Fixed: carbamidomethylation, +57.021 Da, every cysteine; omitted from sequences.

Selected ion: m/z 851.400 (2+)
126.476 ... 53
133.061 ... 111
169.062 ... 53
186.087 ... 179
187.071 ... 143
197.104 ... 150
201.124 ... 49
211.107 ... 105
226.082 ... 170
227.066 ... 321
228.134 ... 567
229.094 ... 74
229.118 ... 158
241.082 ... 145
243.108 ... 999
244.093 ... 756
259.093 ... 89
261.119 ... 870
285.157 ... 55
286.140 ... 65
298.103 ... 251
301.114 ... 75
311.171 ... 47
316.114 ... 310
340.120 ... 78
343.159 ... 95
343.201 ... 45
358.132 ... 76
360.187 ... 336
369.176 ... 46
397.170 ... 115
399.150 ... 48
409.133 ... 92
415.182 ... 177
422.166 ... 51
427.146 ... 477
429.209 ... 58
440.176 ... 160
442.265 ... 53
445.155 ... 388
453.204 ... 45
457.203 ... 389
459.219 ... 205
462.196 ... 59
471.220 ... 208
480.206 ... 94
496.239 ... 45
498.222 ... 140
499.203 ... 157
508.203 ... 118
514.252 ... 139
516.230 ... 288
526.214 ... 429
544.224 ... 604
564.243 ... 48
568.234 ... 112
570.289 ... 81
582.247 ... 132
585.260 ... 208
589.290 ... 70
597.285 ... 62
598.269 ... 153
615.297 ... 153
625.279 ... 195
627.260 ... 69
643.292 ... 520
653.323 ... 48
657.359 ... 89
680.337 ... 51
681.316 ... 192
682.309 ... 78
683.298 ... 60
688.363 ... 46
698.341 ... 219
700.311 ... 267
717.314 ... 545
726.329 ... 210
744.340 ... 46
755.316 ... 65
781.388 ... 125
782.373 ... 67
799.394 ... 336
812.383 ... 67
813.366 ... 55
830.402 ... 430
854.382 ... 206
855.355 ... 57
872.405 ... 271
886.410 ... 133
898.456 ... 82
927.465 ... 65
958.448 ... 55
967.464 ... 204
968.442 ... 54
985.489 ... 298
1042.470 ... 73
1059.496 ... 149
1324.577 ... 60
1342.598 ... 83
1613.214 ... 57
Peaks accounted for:
133.061	y1
169.062	b2-H2O
186.087	int(GQ)
187.071	b2
201.124	int(VT)
211.107	int(EV-H2O)
228.134	int(QV)
229.118	int(EV)
241.082	int(EE-H2O)
243.108	y2-H2O
244.093	y2-NH3
259.093	int(EE)
261.119	y2
285.157	int(GQV)
286.140	int(IGD)
298.103	b3-H2O
301.114	int(DGQ)
316.114	b3
343.159	y3-NH3
360.187	y3
415.182	int(GEEV)
427.146	b4-H2O
442.265	int(VTQI)
445.155	b4
471.220	y4-NH3
516.230	a5
526.214	b5-H2O
544.224	b5
615.297	a6
625.279	b6-H2O
643.292	b6
717.314	y7
726.329	b7-H2O
744.340	b7
812.383	y8-H2O
813.366	y8-NH3
830.402	y8
854.382	b8-H2O
872.405	b8
958.448	y9
967.464	b9-H2O
968.442	b9-NH3
985.489	b9
1042.470	y10-NH3
1059.496	y10
1342.598	b13
Best hit: EGEEVVTQIGDGQVQN (almost certain)
Modifications: none | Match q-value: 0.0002 | Organism: Sordaria macrospora | Order taken from the database: E1-G2, G10-Q13

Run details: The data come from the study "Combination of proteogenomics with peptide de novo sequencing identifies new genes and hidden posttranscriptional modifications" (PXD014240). The sample material stems from Sordaria macrospora. Sample conditions: strain: R19027 (wild type); genotype: wild type; genome: PRJNA391581; material: mycelium; time: 7 days; medium: BMM liquid medium; method: trypsin digestion, pH 8. The sample was digested using trypsin.